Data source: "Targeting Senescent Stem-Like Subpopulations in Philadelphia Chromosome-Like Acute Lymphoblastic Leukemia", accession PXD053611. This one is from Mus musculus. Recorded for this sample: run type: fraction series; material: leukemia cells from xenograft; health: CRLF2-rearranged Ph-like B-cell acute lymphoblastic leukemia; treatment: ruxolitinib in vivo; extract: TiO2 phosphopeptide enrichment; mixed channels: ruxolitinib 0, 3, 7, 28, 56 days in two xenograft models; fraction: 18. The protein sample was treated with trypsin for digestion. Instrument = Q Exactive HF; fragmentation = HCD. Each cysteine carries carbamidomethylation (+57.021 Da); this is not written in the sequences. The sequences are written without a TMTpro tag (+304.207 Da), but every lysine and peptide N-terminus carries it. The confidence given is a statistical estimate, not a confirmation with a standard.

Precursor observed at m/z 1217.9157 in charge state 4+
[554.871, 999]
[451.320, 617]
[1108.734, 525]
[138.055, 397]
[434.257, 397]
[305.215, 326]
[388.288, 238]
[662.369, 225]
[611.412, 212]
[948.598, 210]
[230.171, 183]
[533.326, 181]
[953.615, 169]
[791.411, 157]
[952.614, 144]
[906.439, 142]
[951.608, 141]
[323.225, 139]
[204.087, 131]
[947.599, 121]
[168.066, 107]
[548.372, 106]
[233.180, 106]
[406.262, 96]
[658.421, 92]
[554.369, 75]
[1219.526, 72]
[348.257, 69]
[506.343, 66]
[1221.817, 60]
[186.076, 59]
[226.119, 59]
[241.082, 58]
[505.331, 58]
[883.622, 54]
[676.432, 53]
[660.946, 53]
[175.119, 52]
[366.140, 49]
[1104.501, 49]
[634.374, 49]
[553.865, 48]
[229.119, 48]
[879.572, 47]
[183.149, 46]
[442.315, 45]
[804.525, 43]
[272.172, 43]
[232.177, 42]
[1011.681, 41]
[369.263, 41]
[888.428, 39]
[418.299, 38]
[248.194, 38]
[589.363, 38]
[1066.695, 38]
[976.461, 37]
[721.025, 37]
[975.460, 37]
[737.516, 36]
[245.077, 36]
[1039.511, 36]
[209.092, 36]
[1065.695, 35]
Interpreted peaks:
* 451.320 = y1+
* 883.622 = y2+
* 442.315 = y2++
* 1011.681 = y3+
* 506.343 = y3++
* 1108.734 = y4+
* 554.871 = y4++
* 418.299 = b1+
* 634.374 = b3+
* 658.421 = internal-PQK
* 305.215 = intact tag
Candidate peptides:
1. LTDPGLS(ph)SLSALSSQVAN(deam)LPNTVQHMLLSDALTPQKK (prob. 10%)
2. LTDPGLS(ph)SLSALSSQVANLPN(deam)TVQHMLLSDALTPQKK (prob. 10%)
3. LTDPGLSSLSALSSQVANLPNTVQHMLLSDALT(ph)PQKK selected as M+1 (prob. 10%)
4. LTDPGLS(ph)SLSALSSQVANLPNTVQHMLLSDALTPQKK selected as M+1 (prob. 5%)
5. something else (prob. 65%)
Neutral mass: 4867.634 Da